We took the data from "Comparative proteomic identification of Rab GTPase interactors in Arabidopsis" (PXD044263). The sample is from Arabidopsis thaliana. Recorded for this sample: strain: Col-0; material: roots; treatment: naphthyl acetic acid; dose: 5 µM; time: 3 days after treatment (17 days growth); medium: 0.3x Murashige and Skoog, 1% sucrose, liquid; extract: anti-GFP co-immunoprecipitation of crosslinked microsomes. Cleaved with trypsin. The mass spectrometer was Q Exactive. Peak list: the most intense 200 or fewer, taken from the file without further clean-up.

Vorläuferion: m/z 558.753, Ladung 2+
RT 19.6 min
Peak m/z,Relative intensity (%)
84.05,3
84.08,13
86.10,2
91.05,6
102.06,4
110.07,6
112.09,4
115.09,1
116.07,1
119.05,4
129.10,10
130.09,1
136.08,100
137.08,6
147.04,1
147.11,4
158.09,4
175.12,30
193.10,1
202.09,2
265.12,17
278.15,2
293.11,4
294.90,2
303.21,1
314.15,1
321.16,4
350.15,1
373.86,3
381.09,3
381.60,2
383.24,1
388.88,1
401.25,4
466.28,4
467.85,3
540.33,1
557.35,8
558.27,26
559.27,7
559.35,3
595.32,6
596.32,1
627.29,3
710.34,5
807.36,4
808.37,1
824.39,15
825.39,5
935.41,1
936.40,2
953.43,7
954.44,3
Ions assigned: 175.12 (y1 +R), 303.21 (y2 +K), 466.28 (y3 +Y), 595.32 (y4 +E), 710.34 (y5 +D), 824.39 (y6 +N), 953.43 (y7 +E), 293.11 (b2 +YE), 158.09 (y1-NH3), 807.36 (y6-NH3), 935.41 (y7-H2O), 936.40 (y7-NH3), 265.12 (a2), 84.05 (imm E-H2O), 84.08 (imm K-NH3), 102.06 (imm E), 112.09 (imm R-NH3), 136.08 (imm Y), 137.08 (imm Y iso1), 596.32 (y4 iso1), 808.37 (y6-NH3 iso1), 825.39 (y6 iso1), 954.44 (y7 iso1)
Assignment: YENDEYKR [firm, 99%]
Chemical formula: C48H69N13O18
Theoretical neutral mass: 1115.4884 Da
Explained intensity: 68%
Cleavages seen: 7 of 7
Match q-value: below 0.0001
Taxon: Arabidopsis thaliana